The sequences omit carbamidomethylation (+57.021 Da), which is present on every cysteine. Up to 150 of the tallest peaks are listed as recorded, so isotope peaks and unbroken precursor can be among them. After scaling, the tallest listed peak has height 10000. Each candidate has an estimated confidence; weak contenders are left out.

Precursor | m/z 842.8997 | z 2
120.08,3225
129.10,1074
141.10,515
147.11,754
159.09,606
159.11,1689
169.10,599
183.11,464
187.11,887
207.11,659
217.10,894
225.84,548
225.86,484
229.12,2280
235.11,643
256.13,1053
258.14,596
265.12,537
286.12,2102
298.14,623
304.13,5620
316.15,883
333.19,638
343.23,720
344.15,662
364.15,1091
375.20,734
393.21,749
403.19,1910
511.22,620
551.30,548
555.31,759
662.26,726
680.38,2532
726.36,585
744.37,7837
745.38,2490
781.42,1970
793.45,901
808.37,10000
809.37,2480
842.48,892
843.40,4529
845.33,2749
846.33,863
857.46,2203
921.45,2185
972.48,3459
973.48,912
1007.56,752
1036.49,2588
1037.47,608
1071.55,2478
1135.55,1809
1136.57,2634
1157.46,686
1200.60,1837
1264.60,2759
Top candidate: FSSVEVDLPAM(ox)M(ox)AQK (99%)
Modified residues: oxidation on M11 and oxidation on M12
Elemental formula: C72H117N17O25S2
Monoisotopic mass: 1683.7848 Da
Precursor mass error: +0.0 ppm
Backbone bonds with an ion: 7 of 14
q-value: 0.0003
Protein: Dihydrolipoyl dehydrogenase (LOC544237, Q8GT30)
Residues: 107-121
Order not fixed by the main ion series: F1-S2, S3-V4, P9-Q14
Matched peaks: 120.08 = F immonium, 129.10 = y1-H2O, 147.11 = y1, 207.11 = a2, 217.10 = b2-H2O, 235.11 = b2, 258.14 = y2-NH3, 298.14 = int SVE-H2O, 304.13 = b3-H2O, 316.15 = int SVE, 344.15 = int EVD, 403.19 = b4-H2O, 662.26 = int PAM(ox)M(ox)AQ, 744.37 = y7-CH4SO, 745.38 = y7-CH4SO 13C, 808.37 = y7, 809.37 = y7 13C, 857.46 = y8-CH4SO, 921.45 = y8, 972.48 = y9-CH4SO, 973.48 = y9-CH4SO 13C, 1036.49 = y9, 1071.55 = y10-CH4SO, 1135.55 = y10, 1264.60 = y11

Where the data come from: Taxon: Solanum lycopersicum. Experimental condition: strain: Micro-Tom; material: stamens from 10 mm floral buds. The sample was digested using trypsin. MS used: Q Exactive.